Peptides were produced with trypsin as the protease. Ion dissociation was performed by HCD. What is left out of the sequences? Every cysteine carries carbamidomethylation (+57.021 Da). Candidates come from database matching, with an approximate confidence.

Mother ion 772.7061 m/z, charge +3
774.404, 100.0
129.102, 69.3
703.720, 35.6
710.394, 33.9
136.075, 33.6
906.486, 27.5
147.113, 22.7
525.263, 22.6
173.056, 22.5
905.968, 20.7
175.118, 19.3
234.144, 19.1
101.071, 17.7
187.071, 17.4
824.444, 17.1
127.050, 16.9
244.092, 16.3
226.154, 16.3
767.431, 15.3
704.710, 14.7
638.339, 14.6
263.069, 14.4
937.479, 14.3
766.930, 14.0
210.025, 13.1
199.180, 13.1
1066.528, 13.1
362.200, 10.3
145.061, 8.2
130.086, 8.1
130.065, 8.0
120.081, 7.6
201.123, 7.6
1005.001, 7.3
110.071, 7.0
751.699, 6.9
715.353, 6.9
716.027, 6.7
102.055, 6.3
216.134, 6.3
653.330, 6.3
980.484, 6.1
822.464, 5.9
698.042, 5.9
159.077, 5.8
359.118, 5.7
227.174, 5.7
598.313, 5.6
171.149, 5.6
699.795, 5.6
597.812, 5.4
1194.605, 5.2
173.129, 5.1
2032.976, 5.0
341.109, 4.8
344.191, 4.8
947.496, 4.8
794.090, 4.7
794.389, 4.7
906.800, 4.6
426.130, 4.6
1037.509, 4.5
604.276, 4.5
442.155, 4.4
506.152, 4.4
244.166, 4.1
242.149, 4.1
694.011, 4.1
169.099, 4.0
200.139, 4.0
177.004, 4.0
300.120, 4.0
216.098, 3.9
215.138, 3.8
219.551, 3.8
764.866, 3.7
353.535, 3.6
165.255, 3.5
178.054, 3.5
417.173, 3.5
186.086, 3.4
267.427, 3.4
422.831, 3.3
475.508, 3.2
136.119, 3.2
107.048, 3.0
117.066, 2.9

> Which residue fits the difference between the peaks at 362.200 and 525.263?
The peaks are 163.063 apart, matching tyrosine (Y) with residue mass 163.063.

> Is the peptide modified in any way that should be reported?
Yes. Present: oxidation on M5.

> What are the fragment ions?
y1 +K	147.113
y2 +S	234.144
y3 +Q	362.200
y4 +Y	525.263
y5 +L	638.339
y7 +AL	822.464
y8 +D	937.479
y9 +E	1066.528
y10 +K	1194.605
y10++	597.812
y12++ +PK	710.394
y13++ +L	766.930
y14++ +D	824.444
y15++ +Y	905.968
y18+++ +ADM[Oxidation]	715.353
b2 +GD	173.056
b3 +A	244.092
b4 +D	359.118
b5 +M[Oxidation]	506.152
y1-H2O	129.102
y1-NH3	130.086
y2-H2O	216.134
y3-H2O	344.191
b4-H2O	341.109
b5-CH4SO	442.155
a2	145.061
a3	216.098
DM[Oxidation]Y internal	426.130
PKKED internal	598.313
immonium Q	101.071
immonium E	102.055
immonium Y	136.075
y13++ iso1	767.431

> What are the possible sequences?
GDADM[Oxidation]YDLPKKEDALLYQSK
Confidence in the match: 0.99